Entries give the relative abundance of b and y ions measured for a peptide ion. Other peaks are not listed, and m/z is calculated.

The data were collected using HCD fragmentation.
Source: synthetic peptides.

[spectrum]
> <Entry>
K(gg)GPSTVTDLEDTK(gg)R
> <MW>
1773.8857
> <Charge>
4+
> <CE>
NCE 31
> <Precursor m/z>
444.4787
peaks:
    (175.119, 20) y1+
    (300.167, 28) b2+
    (381.691, 3) y5++
    (393.211, 4) b7++
    (397.219, 5) b3+
    (417.257, 14) y2+
    (438.233, 26) y6++
    (484.251, 10) b4+
    (495.746, 10) y7++
    (518.305, 36) y3+
    (546.270, 25) y8++
    (585.299, 60) b5+
    (595.804, 3) y9++
    (633.331, 100) y4+
    (646.328, 5) y10++
    (684.367, 13) b6+
    (762.374, 99) y5+
    (875.458, 45) y6+
    (900.442, 3) b8+
    (990.485, 25) y7+
    (1091.533, 14) y8+

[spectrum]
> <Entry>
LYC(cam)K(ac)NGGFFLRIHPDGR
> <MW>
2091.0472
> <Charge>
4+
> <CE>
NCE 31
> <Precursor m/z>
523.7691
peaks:
    (175.119, 3) y1+
    (222.614, 26) y4++
    (232.140, 47) y2+
    (277.155, 12) b2+
    (347.167, 3) y3+
    (419.900, 3) y10+++
    (425.736, 3) y7++
    (437.185, 3) b3+
    (438.907, 3) y11+++
    (444.220, 23) y4+
    (457.914, 6) y12+++
    (482.278, 15) y8++
    (495.928, 3) y13+++
    (552.630, 15) y14+++
    (555.812, 26) y9++
    (581.279, 3) y5+
    (605.974, 57) y15+++
    (629.346, 16) y10++
    (657.857, 14) y11++
    (660.328, 17) y16+++
    (686.368, 58) y12++
    (743.389, 100) y13++
    (828.442, 36) y14++
    (908.457, 3) y15++

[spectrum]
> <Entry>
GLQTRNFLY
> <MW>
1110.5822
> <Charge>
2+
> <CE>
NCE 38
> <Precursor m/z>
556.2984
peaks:
    (171.113, 9) b2+
    (182.081, 100) y1+
    (295.165, 15) y2+
    (409.219, 3) b7++
    (556.320, 10) b5+
    (670.363, 32) b6+
    (712.378, 6) y5+
    (813.425, 22) y6+
    (817.432, 46) b7+
    (930.516, 15) b8+
    (941.484, 25) y7+

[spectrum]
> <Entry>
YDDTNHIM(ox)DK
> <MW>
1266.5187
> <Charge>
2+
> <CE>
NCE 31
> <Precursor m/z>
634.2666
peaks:
    (147.113, 15) y1+
    (262.140, 50) y2+
    (279.098, 61) b2+
    (330.163, 2) y5++
    (387.184, 7) y6++
    (394.124, 45) b3+
    (409.175, 57) y3+
    (437.708, 30) y7++
    (495.221, 100) y8++
    (522.259, 46) y4+
    (552.735, 99) y9++
    (561.214, 5) b9++
    (609.215, 8) b5+
    (659.318, 55) y5+
    (746.274, 41) b6+
    (773.361, 38) y6+
    (859.358, 28) b7+
    (874.409, 32) y7+
    (989.436, 58) y8+
    (1006.393, 18) b8+
    (1104.463, 44) y9+
    (1121.420, 20) b9+

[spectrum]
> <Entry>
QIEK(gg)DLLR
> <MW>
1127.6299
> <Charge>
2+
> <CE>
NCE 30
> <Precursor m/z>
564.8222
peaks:
    (175.119, 45) y1+
    (242.150, 13) b2+
    (288.203, 28) y2+
    (371.193, 3) b3+
    (379.730, 18) y5++
    (401.287, 44) y3+
    (444.251, 17) y6++
    (500.793, 6) y7++
    (516.314, 80) y4+
    (758.452, 42) y5+
    (887.495, 100) y6+
    (954.525, 2) b7+
    (1000.579, 10) y7+

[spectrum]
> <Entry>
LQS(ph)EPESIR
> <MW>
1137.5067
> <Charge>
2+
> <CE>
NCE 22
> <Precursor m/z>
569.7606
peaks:
    (175.119, 9) y1+
    (242.150, 70) b2+
    (288.203, 3) y2+
    (301.169, 3) y5++
    (375.235, 9) y3+
    (409.148, 11) b3+
    (504.278, 2) y4+
    (513.219, 34) y8++
    (538.191, 15) b4+
    (601.330, 100) y5+
    (730.373, 20) y6+
    (764.286, 3) b6+
    (851.318, 1) b7+
    (897.371, 93) y7+
    (964.402, 1) b8+
    (1025.430, 1) y8+

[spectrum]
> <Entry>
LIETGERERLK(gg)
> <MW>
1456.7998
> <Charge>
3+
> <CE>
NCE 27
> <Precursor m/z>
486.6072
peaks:
    (227.175, 5) b2+
    (501.278, 1) y7++
    (551.802, 10) y8++
    (616.323, 100) y9++
    (672.865, 31) y10++

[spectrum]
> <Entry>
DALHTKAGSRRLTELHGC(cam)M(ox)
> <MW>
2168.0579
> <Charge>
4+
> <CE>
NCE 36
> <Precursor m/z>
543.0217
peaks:
    (166.053, 100) y1+
    (187.071, 42) b2+
    (300.155, 5) b3+
    (326.084, 22) y2+
    (383.105, 13) y3+
    (436.249, 3) b12+++
    (437.214, 7) b4+
    (469.932, 4) b13+++
    (512.946, 8) b14+++
    (520.164, 3) y4+
    (538.262, 3) b5+
    (544.608, 3) y14+++
    (550.641, 9) b15+++
    (578.291, 26) y15+++
    (596.327, 14) b16+++
    (597.329, 13) b11++
    (615.334, 20) b17+++
    (623.977, 30) y16+++
    (653.871, 2) b12++
    (661.672, 10) y17+++
    (668.678, 6) b18+++
    (685.351, 1) y18+++
    (704.394, 5) b13++
    (752.361, 2) y13++
    (768.916, 9) b14++
    (816.409, 4) y14++
    (825.458, 7) b15++
    (866.933, 6) y15++
    (893.987, 1) b16++
    (922.498, 2) b17++

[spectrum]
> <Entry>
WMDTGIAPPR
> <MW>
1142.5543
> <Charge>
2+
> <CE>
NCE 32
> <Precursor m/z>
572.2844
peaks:
    (175.119, 20) y1+
    (272.172, 6) y2+
    (318.127, 6) b2+
    (369.224, 39) y3+
    (433.154, 5) b3+
    (440.262, 44) y4+
    (553.346, 13) y5+
    (610.367, 36) y6+
    (711.415, 46) y7+
    (826.442, 100) y8+
    (957.482, 36) y9+

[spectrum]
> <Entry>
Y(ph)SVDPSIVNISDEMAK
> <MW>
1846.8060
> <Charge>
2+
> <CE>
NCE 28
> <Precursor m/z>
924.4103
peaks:
    (147.113, 5) y1+
    (218.150, 2) y2+
    (331.069, 19) b2+
    (349.190, 3) y3+
    (430.137, 3) b3+
    (478.233, 4) y4+
    (545.164, 19) b4+
    (652.332, 42) y12++
    (680.292, 25) y6+
    (709.845, 9) y13++
    (729.249, 4) b6+
    (793.376, 12) y7+
    (842.333, 8) b7+
    (907.419, 40) y8+
    (1006.487, 57) y9+
    (1119.571, 16) y10+
    (1206.604, 17) y11+
    (1303.656, 100) y12+
    (1418.683, 26) y13+

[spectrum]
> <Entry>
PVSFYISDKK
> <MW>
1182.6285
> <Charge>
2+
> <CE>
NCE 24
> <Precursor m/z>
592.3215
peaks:
    (147.113, 10) y1+
    (197.128, 44) b2+
    (275.208, 31) y2+
    (284.160, 13) b3+
    (390.235, 1) y3+
    (431.229, 5) b4+
    (477.267, 9) y4+
    (494.261, 9) y8++
    (543.795, 6) y9++
    (590.351, 11) y5+
    (594.292, 7) b5+
    (707.376, 7) b6+
    (753.414, 13) y6+
    (900.483, 11) y7+
    (909.435, 24) b8+
    (987.515, 100) y8+
    (1037.530, 6) b9+
    (1086.583, 10) y9+